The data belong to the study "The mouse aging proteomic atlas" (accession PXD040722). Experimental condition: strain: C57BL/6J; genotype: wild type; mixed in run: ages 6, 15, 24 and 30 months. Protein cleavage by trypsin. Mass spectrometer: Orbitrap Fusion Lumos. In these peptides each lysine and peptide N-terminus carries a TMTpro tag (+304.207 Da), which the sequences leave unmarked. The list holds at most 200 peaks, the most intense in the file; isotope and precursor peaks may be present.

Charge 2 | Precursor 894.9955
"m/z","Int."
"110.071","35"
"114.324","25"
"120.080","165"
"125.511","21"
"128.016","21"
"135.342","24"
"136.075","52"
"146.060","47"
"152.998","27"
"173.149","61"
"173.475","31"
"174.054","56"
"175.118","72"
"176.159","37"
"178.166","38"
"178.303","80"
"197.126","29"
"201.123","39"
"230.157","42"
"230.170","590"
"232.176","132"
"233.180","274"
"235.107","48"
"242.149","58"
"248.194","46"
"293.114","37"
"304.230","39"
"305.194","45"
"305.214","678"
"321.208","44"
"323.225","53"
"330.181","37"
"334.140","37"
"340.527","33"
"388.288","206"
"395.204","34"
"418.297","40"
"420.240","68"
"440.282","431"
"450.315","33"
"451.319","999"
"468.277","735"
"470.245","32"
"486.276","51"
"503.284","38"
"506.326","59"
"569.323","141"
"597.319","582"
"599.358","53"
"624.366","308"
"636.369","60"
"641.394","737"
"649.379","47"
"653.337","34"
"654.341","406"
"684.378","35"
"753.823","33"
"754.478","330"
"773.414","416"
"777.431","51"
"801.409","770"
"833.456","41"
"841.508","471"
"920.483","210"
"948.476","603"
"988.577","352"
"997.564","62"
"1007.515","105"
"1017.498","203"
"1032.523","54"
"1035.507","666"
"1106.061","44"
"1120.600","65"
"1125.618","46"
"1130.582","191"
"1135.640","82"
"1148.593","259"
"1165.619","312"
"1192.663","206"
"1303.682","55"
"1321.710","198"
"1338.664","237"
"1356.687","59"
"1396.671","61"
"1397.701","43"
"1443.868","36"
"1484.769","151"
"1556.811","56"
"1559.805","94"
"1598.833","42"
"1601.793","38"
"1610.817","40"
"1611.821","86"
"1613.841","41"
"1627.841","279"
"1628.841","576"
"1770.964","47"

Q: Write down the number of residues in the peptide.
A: Number of residues: 9.

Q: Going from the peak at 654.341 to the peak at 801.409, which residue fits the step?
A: Peak-to-peak difference 147.068; matches phenylalanine (F), residue mass 147.068.

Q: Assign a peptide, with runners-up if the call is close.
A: YEGFFSLW(+3.99)K [90%]

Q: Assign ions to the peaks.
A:
120.080 immonium F
136.075 immonium Y
201.123 int(SL)
235.107 int(FS)
305.214 intact tag
334.140 int(EGF)
440.282 a1
451.319 y1
468.277 b1
486.276 y5-NH3²⁺
569.323 a2
597.319 b2
624.366 y2-NH3
641.394 y2
654.341 b3
754.478 y3
773.414 a4
801.409 b4
841.508 y4
920.483 a5
948.476 b5
988.577 y5
1007.515 a6
1017.498 b6-H2O
1035.507 b6
1120.600 a7
1130.582 b7-H2O
1135.640 y6
1148.593 b7
1192.663 y7
1321.710 y8
1338.664 b8

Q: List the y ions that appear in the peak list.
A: y1, y2, y3, y4, y5, y6, y7 and y8.

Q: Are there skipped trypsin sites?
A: The peptide contains none.

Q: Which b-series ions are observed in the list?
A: b1, b2, b3, b4, b5, b6, b7 and b8.

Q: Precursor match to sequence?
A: The theoretical m/z is 894.9945, which gives an error of +1.2 ppm.